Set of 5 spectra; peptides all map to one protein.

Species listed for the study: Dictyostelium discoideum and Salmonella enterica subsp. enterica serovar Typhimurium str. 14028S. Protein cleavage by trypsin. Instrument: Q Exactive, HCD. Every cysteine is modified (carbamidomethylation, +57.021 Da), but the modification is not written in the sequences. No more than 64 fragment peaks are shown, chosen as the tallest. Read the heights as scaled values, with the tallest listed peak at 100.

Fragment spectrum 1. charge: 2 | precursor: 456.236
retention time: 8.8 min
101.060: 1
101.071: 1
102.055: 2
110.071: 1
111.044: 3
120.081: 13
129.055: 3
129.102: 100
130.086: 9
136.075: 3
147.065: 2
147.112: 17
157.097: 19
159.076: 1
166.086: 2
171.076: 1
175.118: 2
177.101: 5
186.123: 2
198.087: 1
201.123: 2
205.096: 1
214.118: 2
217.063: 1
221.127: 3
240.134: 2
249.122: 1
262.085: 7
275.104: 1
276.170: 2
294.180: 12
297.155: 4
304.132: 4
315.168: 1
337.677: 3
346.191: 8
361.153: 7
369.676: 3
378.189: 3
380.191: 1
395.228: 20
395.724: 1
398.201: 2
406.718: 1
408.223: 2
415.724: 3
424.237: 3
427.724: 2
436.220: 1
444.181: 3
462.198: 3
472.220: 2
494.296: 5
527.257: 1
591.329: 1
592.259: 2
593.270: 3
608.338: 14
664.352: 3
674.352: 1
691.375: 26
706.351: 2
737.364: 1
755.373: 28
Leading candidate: GVM[Oxidation]NVTFK
Probability: 0.99
Peak assignments: 147.112 is y1, 294.180 is y2, 395.228 is y3, 494.296 is y4, 608.338 is y5, 755.373 is y6, 378.189 is y6^2, 427.724 is y7^2, 157.097 is b2, 304.132 is b3, 130.086 is y1-NH3, 276.170 is y2-H2O, 691.375 is y6-CH4SO, 737.364 is y6-H2O, 346.191 is y6-CH4SO^2, 369.676 is y6-NH3^2, 395.724 is y7-CH4SO^2, 240.134 is b3-CH4SO, 129.102 is a2, 424.237 is precursor-CH4SO^2, 186.123 is NV-CO internal, 201.123 is VT internal, 214.118 is NV internal, 221.127 is TF-CO internal, 249.122 is TF internal, 262.085 is M[Oxidation]N internal, 361.153 is VM[Oxidation]N internal, 462.198 is M[Oxidation]NVT internal, 120.081 is immonium F

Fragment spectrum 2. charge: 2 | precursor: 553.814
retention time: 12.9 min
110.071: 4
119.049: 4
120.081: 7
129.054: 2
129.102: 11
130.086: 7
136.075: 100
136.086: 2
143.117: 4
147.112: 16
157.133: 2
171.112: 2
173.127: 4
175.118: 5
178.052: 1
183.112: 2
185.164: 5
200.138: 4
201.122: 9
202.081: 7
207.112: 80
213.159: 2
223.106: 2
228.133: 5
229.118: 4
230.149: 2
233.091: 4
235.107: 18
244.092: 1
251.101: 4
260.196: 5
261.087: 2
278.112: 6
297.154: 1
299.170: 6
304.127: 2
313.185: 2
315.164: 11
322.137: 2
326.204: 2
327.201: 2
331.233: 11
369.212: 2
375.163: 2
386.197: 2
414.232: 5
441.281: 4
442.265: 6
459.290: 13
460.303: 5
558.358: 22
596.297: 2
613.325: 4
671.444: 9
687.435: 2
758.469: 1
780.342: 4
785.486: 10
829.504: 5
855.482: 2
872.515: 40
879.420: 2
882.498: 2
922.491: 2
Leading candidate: AYSNLVQALK
Probability: 0.99
Peak assignments: 147.112 is y1, 260.196 is y2, 331.233 is y3, 459.290 is y4, 558.358 is y5, 671.444 is y6, 785.486 is y7, 872.515 is y8, 235.107 is b2, 322.137 is b3, 129.102 is y1-H2O, 130.086 is y1-NH3, 441.281 is y4-H2O, 442.265 is y4-NH3, 855.482 is y8-NH3, 304.127 is b3-H2O, 207.112 is a2, 185.164 is LV-CO internal, 200.138 is NL-CO internal, 202.081 is SN internal, 213.159 is LV internal, 223.106 is YS-CO internal, 228.133 is NL internal, 233.091 is YS-H2O internal, 251.101 is YS internal, 297.154 is SNL-H2O internal, 299.170 is VQA internal, 313.185 is QAL internal, 315.164 is SNL internal, 327.201 is NLV internal, 414.232 is SNLV internal, 136.075 is immonium Y

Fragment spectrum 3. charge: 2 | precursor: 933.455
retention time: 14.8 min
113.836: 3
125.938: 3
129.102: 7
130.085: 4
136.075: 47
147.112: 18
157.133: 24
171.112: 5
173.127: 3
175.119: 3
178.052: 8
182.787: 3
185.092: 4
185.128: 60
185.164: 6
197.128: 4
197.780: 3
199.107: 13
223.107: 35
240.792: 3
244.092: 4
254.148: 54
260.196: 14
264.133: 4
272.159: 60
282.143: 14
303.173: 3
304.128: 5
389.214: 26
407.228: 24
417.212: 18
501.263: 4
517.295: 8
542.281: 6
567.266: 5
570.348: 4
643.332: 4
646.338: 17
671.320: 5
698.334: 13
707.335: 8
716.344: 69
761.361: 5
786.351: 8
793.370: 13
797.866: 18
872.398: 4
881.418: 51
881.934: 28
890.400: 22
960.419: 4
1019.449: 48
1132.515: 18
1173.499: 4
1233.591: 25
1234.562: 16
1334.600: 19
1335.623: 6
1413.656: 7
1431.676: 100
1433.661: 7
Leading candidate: LASYPTTLEEDEQELK
Probability: 0.99
Peak assignments: 147.112 is y1, 260.196 is y2, 517.295 is y4, 646.338 is y5, 761.361 is y6, 890.400 is y7, 1019.449 is y8, 1233.591 is y10, 1431.676 is y12, 716.344 is y12^2, 797.866 is y13^2, 185.128 is b2, 272.159 is b3, 129.102 is y1-H2O, 130.085 is y1-NH3, 872.398 is y7-H2O, 1413.656 is y12-H2O, 707.335 is y12-H2O^2, 254.148 is b3-H2O, 417.212 is b4-H2O, 157.133 is a2, 171.112 is PT-CO internal, 199.107 is PT internal, 542.281 is PTTLE internal, 671.320 is PTTLEE internal, 136.075 is immonium Y

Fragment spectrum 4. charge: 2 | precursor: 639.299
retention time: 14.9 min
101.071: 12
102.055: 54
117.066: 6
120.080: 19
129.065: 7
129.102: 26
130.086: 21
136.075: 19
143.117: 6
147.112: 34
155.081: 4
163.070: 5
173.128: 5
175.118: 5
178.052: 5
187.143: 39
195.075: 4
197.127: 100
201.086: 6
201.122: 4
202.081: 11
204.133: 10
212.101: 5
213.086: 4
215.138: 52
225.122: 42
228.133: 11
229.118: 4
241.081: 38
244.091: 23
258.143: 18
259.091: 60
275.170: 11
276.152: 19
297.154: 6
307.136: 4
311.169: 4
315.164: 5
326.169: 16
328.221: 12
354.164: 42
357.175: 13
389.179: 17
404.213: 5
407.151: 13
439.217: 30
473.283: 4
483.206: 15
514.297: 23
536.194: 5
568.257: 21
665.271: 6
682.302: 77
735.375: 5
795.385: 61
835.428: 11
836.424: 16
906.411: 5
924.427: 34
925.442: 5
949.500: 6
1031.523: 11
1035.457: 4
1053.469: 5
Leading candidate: [Gln->pyro-Glu]-QIEEINEYEK
Probability: 0.99
Peak assignments: 147.112 is y1, 276.152 is y2, 439.217 is y3, 568.257 is y4, 682.302 is y5, 795.385 is y6, 924.427 is y7, 1053.469 is y8, 225.122 is b2, 354.164 is b3, 483.206 is b4, 129.102 is y1-H2O, 130.086 is y1-NH3, 258.143 is y2-H2O, 665.271 is y5-NH3, 906.411 is y7-H2O, 1035.457 is y8-H2O, 197.127 is a2, 326.169 is a3, 228.133 is IN internal, 241.081 is EE-H2O internal, 244.091 is NE internal, 259.091 is EE internal, 357.175 is EIN internal, 407.151 is NEY internal, 536.194 is NEYE internal, 101.071 is immonium Q, 102.055 is immonium E, 136.075 is immonium Y

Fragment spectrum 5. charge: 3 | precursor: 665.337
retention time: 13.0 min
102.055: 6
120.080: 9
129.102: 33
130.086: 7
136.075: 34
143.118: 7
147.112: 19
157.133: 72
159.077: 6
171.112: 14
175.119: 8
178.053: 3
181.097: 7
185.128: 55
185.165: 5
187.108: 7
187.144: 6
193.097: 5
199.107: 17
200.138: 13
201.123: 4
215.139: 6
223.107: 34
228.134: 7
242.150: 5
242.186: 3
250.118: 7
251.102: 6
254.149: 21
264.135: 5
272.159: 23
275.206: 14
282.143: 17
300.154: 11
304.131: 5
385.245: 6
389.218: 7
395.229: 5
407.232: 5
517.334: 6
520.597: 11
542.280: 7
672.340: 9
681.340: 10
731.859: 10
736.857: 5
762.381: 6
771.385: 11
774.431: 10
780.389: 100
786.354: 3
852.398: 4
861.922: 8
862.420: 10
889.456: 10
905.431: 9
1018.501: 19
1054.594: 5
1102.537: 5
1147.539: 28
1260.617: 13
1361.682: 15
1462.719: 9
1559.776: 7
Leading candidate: LASYPTTLEEDEQELKK
Probability: 0.99
Peak assignments: 147.112 is y1, 275.206 is y2, 517.334 is y4, 774.431 is y6, 889.456 is y7, 1018.501 is y8, 1147.539 is y9, 1260.617 is y10, 1361.682 is y11, 681.340 is y11^2, 1462.719 is y12, 731.859 is y12^2, 1559.776 is y13, 780.389 is y13^2, 861.922 is y14^2, 905.431 is y15^2, 185.128 is b2, 272.159 is b3, 129.102 is y1-H2O, 130.086 is y1-NH3, 672.340 is y11-H2O^2, 771.385 is y13-H2O^2, 254.149 is b3-H2O, 157.133 is a2, 159.077 is AS internal, 171.112 is PT-CO internal, 181.097 is PT-H2O internal, 187.144 is TL-CO internal, 199.107 is PT internal, 215.139 is TL internal, 223.107 is SY-CO internal, 242.186 is LK internal, 251.102 is SY internal, 282.143 is PTT-H2O internal, 300.154 is PTT internal, 542.280 is PTTLE internal, 102.055 is immonium E, 136.075 is immonium Y, 862.420 is y14^2+i

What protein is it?
protein-histidine N-methyltransferase (cnrI, Q55D68, Dictyostelium discoideum).

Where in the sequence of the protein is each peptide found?
QIEEINEYEK (11-20), AYSNLVQALK (430-439), LASYPTTLEEDEQELK (442-457), LASYPTTLEEDEQELKK (442-458), GVMNVTFK (492-499).

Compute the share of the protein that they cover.
Sequence coverage is 8% (45 of 567 residues).